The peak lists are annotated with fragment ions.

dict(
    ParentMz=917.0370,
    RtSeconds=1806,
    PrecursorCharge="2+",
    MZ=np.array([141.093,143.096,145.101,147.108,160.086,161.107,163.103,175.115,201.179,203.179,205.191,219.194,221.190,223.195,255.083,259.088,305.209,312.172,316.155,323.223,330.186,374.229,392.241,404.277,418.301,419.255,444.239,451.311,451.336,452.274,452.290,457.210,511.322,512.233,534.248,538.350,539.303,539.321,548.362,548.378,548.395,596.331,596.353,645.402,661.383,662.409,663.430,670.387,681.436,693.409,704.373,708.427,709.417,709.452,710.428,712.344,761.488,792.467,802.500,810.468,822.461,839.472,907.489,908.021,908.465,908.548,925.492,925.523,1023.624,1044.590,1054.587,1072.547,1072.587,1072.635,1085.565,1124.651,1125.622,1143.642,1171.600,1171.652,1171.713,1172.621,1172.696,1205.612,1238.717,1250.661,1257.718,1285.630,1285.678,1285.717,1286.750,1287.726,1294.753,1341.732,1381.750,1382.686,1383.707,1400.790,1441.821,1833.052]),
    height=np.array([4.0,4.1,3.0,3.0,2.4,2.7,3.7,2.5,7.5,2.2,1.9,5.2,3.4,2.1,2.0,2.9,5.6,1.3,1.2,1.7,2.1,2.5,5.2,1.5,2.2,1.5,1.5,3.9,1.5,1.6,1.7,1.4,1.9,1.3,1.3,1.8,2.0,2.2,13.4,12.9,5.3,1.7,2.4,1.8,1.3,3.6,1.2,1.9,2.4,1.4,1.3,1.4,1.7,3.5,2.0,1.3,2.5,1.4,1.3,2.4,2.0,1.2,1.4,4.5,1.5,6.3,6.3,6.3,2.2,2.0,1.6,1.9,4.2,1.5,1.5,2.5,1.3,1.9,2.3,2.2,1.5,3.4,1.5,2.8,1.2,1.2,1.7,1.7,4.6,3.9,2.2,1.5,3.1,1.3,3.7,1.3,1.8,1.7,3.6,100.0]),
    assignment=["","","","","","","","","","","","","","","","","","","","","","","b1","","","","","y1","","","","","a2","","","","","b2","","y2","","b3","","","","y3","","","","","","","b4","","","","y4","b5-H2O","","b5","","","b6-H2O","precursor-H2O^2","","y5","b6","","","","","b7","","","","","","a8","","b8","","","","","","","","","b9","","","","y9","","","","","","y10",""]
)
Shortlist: {"(+304.21)-SFGITDFVNPK(+304.21)": 0.99}
Formula: C71[13C]14H133N19[15N]2O23 | Monoisotopic mass: 1832.0294 Da | Mass error: +16.4 ppm | Cleavages seen: 10 of 10 | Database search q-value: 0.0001

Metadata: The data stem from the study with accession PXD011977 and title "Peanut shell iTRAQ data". Species: Arachis hypogaea. Experimental condition: run type: fraction series; material: shell; extract: high-pH reversed-phase peptide fraction; itraq channels: mixed treatment conditions. The proteins underwent trypsin digestion. Analysis was carried out on TripleTOF 5600.